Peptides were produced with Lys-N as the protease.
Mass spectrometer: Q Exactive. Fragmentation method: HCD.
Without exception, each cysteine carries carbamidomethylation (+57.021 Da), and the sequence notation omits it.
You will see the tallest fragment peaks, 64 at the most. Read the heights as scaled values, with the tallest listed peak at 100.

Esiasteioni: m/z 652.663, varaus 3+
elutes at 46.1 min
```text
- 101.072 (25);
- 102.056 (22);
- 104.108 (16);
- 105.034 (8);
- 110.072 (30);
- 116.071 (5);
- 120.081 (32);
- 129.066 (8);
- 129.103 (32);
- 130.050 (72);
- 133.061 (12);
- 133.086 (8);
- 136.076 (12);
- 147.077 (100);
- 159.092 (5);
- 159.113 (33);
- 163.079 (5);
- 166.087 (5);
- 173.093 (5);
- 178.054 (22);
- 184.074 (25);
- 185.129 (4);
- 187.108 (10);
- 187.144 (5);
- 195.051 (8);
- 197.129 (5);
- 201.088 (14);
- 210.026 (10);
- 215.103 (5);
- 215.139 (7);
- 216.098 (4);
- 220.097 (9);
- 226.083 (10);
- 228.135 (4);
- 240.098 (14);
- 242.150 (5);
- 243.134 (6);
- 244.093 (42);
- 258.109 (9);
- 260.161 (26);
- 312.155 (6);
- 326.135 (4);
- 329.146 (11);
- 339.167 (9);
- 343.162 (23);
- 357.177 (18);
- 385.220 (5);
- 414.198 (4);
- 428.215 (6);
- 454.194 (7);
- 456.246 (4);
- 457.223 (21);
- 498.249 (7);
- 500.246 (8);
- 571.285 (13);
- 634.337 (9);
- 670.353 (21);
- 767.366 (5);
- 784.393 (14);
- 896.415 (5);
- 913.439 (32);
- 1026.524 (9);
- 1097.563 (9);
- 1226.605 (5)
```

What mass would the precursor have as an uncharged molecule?
Subtract 1.00728 from the m/z and multiply the result by 3: 1954.967 Da.

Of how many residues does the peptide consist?
Its length is 17 residues.

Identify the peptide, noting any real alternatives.
KQQDAVNELAEQVDQLQ
Match probability: 0.99
Alternative assignments: -

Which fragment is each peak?
101.07 (immonium Q); 102.06 (immonium E); 129.07 (y1-H2O); 130.05 (y1-NH3); 147.08 (y1); 242.15 (y2-H2O); 243.13 (y2-NH3); 260.16 (y2); 329.15 (internal AEQ); 339.17 (internal NEL-H2O); 343.16 (internal VNE); 357.18 (internal NEL); 385.22 (b3); 414.20 (internal QDAV); 428.22 (internal NELA); 456.25 (internal VNEL); 457.22 (b8++); 500.25 (b4); 571.29 (b5); 670.35 (b6); 767.37 (b7-NH3); 784.39 (b7); 896.42 (b8-NH3); 913.44 (b8); 1026.52 (b9); 1097.56 (b10); 1226.61 (b11)